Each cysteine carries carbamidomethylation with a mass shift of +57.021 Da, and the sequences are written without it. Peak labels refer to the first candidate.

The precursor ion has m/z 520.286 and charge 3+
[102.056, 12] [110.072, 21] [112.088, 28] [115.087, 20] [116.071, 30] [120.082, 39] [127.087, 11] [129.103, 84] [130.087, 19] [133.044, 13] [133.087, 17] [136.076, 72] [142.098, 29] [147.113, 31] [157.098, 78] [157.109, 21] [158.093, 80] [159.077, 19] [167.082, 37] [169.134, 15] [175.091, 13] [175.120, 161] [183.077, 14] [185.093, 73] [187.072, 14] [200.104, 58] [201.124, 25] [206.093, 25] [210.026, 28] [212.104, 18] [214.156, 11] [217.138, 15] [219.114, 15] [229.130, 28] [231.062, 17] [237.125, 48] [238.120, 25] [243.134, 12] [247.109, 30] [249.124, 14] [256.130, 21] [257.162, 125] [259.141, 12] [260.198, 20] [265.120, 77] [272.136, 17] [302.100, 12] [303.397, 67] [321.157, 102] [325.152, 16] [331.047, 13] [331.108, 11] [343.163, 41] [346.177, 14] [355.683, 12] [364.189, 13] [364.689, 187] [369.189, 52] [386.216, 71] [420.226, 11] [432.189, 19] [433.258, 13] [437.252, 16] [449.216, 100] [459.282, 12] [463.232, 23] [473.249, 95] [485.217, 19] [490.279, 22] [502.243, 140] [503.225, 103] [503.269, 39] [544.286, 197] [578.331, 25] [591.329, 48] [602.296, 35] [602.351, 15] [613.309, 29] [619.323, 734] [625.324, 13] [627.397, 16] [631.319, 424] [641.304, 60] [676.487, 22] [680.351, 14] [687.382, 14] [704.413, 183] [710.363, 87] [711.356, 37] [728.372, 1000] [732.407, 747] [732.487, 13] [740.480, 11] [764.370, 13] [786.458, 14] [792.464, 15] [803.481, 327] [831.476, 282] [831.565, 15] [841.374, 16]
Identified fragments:
m/z 175.12: y1 +R
m/z 386.22: y3 +PN
m/z 473.25: y4 +S
m/z 237.13: y4++
m/z 544.29: y5 +A
m/z 631.32: y6 +S
m/z 728.37: y7 +P
m/z 364.69: y7++
m/z 433.26: b3 +RIY
m/z 490.28: b4 +G
m/z 619.32: b5 +E
m/z 732.41: b6 +I
m/z 831.48: b7 +V
m/z 157.11: y1-H2O
m/z 158.09: y1-NH3
m/z 272.14: y2-NH3
m/z 369.19: y3-NH3
m/z 613.31: y6-H2O
m/z 710.36: y7-H2O
m/z 355.68: y7-H2O++
m/z 127.09: b2-NH3++
m/z 602.30: b5-NH3
m/z 591.33: a5
m/z 704.41: a6
m/z 803.48: a7
m/z 157.10: internal-PS-CO
m/z 159.08: internal-SA
m/z 167.08: internal-PS-H2O
m/z 185.09: internal-PS
m/z 187.07: internal-GE
m/z 212.10: internal-PN
m/z 238.12: internal-PSA-H2O
m/z 243.13: internal-EI
m/z 256.13: internal-PSA
m/z 343.16: internal-PSAS
m/z 102.06: imm E
m/z 112.09: imm R-NH3
m/z 136.08: imm Y
Sequence: RIYGEIVPSASPNR (almost certain)
Modified residues: none
Bond coverage: 10 of 13
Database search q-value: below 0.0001
Species: Drosophila melanogaster
Precursor neutral mass: 1557.836 Da

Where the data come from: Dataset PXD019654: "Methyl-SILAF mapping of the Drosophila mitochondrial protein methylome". Species of origin: Drosophila melanogaster. For digestion, trypsin was used. The spectra were recorded with HCD fragmentation.